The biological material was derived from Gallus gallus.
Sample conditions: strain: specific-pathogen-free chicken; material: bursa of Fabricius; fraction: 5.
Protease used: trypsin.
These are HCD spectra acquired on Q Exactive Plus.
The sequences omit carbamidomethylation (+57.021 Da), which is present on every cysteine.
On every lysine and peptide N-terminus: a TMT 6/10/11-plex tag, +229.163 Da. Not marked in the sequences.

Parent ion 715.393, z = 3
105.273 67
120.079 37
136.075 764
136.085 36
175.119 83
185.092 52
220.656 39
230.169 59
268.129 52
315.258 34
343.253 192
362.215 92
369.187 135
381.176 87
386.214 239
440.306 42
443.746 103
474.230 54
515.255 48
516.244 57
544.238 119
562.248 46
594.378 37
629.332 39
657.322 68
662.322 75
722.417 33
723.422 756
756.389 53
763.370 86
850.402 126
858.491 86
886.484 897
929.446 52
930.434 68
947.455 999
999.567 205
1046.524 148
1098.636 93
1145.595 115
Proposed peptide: LPPGEYIVVPSTFEPNR 99%
Modifications: only the fixed ones; Elemental formula: C97[13C]4H155N22[15N]O28; Matched intensity: 91%; Backbone bonds with an ion: 14 of 16; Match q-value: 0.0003
Annotation: 120.08 [immonium F]; 136.08 [immonium Y]; 175.12 [y1+]; 185.09 [int PS]; 230.17 [cleaved tag]; 315.26 [a1+]; 343.25 [b1+]; 369.19 [y3-NH3+]; 381.18 [int PPGE]; 386.21 [y3+]; 440.31 [b2+]; 474.23 [y8++]; 515.26 [y4+]; 544.24 [int PPGEY]; 562.25 [int PSTFE]; 594.38 [b4+]; 657.32 [int PPGEYI]; 662.32 [y5+]; 723.42 [b5+]; 763.37 [y6+]; 850.40 [y7+]; 858.49 [a6+]; 886.48 [b6+]; 929.45 [y8-H2O+]; 930.43 [y8-NH3+]; 947.46 [y8+]; 999.57 [b7+]; 1046.52 [y9+]; 1098.64 [b8+]; 1145.60 [y10+]